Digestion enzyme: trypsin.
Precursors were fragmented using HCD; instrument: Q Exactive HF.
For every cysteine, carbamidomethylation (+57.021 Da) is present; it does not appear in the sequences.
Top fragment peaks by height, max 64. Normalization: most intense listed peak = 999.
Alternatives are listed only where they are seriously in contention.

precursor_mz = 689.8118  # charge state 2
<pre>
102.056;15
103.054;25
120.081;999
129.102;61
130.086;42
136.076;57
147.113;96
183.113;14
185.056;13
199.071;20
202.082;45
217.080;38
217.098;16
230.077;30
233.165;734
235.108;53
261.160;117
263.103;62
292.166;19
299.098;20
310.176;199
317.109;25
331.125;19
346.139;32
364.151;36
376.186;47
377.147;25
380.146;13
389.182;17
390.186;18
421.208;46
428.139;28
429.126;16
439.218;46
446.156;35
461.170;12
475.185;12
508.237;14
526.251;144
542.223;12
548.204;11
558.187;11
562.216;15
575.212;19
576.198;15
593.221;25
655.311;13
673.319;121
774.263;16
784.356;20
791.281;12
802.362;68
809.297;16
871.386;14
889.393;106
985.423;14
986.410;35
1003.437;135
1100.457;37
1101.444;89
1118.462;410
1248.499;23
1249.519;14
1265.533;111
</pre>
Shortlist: {"LFDNSEFSEYK": "very strong"}
Error: +0.1 ppm; Bonds covered: 10 of 10; Precursor neutral mass: 1377.609 Da; Order not shown by the fragments: none
Fragment annotation: Imm-F = 120.081 | a(2) = 233.165 | y(9) = 1118.462 | y(2) = 310.176 | y(4) = 526.251 | y(8) = 1003.437 | y(5) = 673.319 | b(2) = 261.160 | y(10) = 1265.533 | y(7) = 889.393 | y(1) = 147.113 | y(9)-NH3 = 1101.444 | y(6) = 802.362 | internal-FD = 263.103 | y(1)-H2O = 129.102 | Imm-Y = 136.076 | internal-FS = 235.108 | b(3) = 376.186 | y(3)-H2O = 421.208 | y(3) = 439.218 | internal-NS = 202.082 | y(1)-NH3 = 130.086 | internal-SE = 217.080 | y(9)-H2O = 1100.457 | internal-SEF = 364.151 | y(8)-NH3 = 986.410 | internal-SEF-H2O = 346.139 | internal-DN = 230.077 | internal-DNS = 317.109 | internal-FDN = 377.147 | y(10)-NH3 = 1248.499 | y(6)-H2O = 784.356 | internal-SE-H2O = 199.071 | internal-DNS-H2O = 299.098 | y(2)-H2O = 292.166 | internal-NSE = 331.125 | internal-FS-H2O = 217.098 | Imm-E = 102.056 | y(8)-H2O = 985.423 | y(4)-H2O = 508.237 | y(7)-H2O = 871.386 | y(5)-H2O = 655.311 | internal-SEY = 380.146